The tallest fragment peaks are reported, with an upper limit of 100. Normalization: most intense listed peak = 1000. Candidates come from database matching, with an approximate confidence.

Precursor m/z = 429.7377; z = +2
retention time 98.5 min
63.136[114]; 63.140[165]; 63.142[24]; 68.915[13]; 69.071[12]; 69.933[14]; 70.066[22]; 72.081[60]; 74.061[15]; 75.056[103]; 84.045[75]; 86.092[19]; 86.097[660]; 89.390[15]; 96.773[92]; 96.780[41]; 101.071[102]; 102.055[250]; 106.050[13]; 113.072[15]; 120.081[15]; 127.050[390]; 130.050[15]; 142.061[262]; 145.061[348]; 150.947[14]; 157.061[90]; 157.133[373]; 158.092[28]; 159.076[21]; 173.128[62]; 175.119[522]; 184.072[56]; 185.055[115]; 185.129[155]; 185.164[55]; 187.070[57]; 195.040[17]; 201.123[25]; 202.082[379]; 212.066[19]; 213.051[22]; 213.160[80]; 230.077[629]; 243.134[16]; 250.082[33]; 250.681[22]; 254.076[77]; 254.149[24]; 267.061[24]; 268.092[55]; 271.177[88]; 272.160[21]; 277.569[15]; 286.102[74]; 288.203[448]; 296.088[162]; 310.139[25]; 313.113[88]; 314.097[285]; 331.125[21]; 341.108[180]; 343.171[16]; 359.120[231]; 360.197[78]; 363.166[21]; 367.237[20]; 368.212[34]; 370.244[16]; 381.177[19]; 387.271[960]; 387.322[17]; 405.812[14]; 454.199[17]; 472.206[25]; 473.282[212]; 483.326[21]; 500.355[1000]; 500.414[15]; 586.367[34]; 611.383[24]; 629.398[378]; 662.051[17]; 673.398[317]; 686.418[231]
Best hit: (cam)-DGEIVLR
Conf.: 0.55
Alternative assignments: D(cam)GEIVLR (prob. 0.35)
The site of the modification is ambiguous.
Annotated peaks (top candidate): imm(V) = 72.08, imm(E-H2O) = 84.05, imm(L/I) = 86.10, imm(E) = 102.06, a1 = 145.06, y1-NH3 = 158.09, internal GE-CO = 159.08, y1 = 175.12, internal IV-CO = 185.16, internal GE = 187.07, a2 = 202.08, b2-H2O = 212.07, internal IV = 213.16, b2 = 230.08, internal EI = 243.13, y4++ = 250.68, y2-NH3 = 271.18, y2 = 288.20, a3 = 331.13, b3-H2O = 341.11, b3 = 359.12, y3-NH3 = 370.24, y3 = 387.27, b4 = 472.21, y4-NH3 = 483.33, y4 = 500.36, y5-H2O = 611.38, y5 = 629.40, y6 = 686.42

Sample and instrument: The peptides come from proteins digested with trypsin. How were the spectra acquired? On Q Exactive, using HCD.